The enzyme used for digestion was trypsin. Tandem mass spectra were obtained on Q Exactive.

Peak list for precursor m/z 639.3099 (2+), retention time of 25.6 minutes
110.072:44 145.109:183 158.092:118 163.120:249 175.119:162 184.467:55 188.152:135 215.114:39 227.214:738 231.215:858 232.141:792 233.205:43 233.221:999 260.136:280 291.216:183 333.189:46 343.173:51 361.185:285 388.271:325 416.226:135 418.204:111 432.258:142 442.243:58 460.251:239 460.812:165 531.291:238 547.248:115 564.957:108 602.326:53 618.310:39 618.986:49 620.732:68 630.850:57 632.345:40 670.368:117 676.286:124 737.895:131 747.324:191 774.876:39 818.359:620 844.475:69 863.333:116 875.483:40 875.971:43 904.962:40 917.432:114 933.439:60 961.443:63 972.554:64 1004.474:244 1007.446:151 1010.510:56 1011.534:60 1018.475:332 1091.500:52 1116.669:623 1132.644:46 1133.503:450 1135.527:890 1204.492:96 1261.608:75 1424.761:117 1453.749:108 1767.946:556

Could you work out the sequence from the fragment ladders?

From precursor m/z 639.3099 and charge 2+, the neutral mass comes to 1276.605 Da.

In the y series, reading runs from the C-terminus and begins at water plus a proton (19.018):
y1 175.119: +156.101 = R
y2 232.141: +57.022 = G
y ion 418.204: +186.063 = a gap consistent with W, or A + D, or E + G
y ion 547.248: +129.044 = E
y ion 676.286: +129.038 = E
y ion 747.324: +71.038 = A
y ion 818.359: +71.035 = A
y ion 917.432: +99.073 = V
y ion 1018.475: +101.043 = T
How far from the last y ion to MH+? 259.14 = D with the terminal +144.10

Start at 1.007 (a proton) and follow the b series from the N-terminus:
b1 260.136: +259.129 = D with the terminal +144.10
b2 361.185: +101.049 = T
b3 460.251: +99.066 = V
b4 531.291: +71.040 = A
b5 602.326: +71.035 = A

The steps fix [iTRAQ4plex]-DTVAAEE(186.063 Da)GR, where a mass stands for residues that they leave open.

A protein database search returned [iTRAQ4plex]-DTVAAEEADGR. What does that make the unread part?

AD weighs 186.064, for the gap of 186.063.
The whole peptide comes to 1276.602 Da, against 1276.605 measured.

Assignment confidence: secure, 99%
What each peak is: 145.109 is tag ion, 158.092 is y1-NH3, 175.119 is y1, 215.114 is y2-NH3, 232.141 is y2, 260.136 is b1, 333.189 is a2, 343.173 is b2-H2O, 361.185 is b2, 418.204 is y4, 432.258 is a3, 442.243 is b3-H2O, 460.251 is b3, 531.291 is b4, 547.248 is y5, 602.326 is b5, 676.286 is y6, 747.324 is y7, 818.359 is y8, 917.432 is y9, 1018.475 is y10